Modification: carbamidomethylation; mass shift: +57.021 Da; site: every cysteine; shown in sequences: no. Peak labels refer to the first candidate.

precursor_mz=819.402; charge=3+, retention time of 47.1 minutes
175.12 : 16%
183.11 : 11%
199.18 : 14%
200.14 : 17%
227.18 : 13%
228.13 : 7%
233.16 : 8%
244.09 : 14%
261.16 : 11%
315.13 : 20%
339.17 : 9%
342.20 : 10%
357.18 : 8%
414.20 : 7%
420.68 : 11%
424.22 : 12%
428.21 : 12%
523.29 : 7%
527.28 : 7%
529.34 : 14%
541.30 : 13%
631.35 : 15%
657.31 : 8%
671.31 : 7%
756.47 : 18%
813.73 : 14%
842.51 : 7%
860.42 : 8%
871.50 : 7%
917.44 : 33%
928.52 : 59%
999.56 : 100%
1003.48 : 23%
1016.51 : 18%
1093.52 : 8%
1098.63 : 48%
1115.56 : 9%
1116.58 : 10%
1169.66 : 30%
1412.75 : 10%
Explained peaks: [(175.12, "y1 +R"), (631.35, "y6"), (860.42, "y9 +GGD"), (917.44, "y10 +G"), (1016.51, "y11 +V"), (228.13, "b2 +QV"), (339.17, "b4-NH3"), (200.14, "a2"), (813.73, "precursor-NH3+++")]
Rank 1: QVGAFLADFPGTVVVGGGDTANAVR and a calcium ion in place of two protons (+37.947 Da), position not fixed by the fragments
Certainty: toss-up
Observed mass: 2455.184 Da

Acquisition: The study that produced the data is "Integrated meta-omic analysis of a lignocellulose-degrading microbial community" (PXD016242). Conditions of this sample: organism: SEM1b microbial consortium (Ruminiclostridium thermocellum, Coprothermobacter proteolyticus, Methanothermobacter thermautotrophicus and others); material: cells from culture; medium: spruce cellulose medium; time: 13 h. Cleaved with trypsin. Instrument = Q Exactive; fragmentation = HCD.